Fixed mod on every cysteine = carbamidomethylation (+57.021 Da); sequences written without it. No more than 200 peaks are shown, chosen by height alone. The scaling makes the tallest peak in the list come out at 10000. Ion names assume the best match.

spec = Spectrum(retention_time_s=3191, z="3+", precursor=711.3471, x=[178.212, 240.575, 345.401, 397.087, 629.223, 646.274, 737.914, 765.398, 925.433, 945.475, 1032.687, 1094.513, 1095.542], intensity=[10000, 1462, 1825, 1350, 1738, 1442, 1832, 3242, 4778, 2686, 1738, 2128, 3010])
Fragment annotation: 765.398 -> y6, 925.433 -> y7 +C, 1095.542 -> y9 +GI, 945.475 -> y16++, 1094.513 -> b11
Best candidate: GGQGPRPNICGICGK(gg)SFGR (confidence 0.90)
Mods: a diglycine remnant of ubiquitin on K15
Molecular formula: C87H142N32O27S2
Calculated monoisotopic mass: 2131.0164 Da
Error: +1.5 ppm
Intensity explained: 43%
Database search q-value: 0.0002
Organism: Homo sapiens
Observed mass: 2131.019 Da

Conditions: The sample was taken from Homo sapiens. The sample: strain: HEK293T; material: cells; genotype: mysterin RING finger and ATPase mutant (H4014N/K2426A/K2775A) overexpression; extract: K-ε-GG ubiquitin remnant peptide enrichment. Digestion protease: trypsin. Spectra from Orbitrap Fusion Lumos, fragmentation method HCD.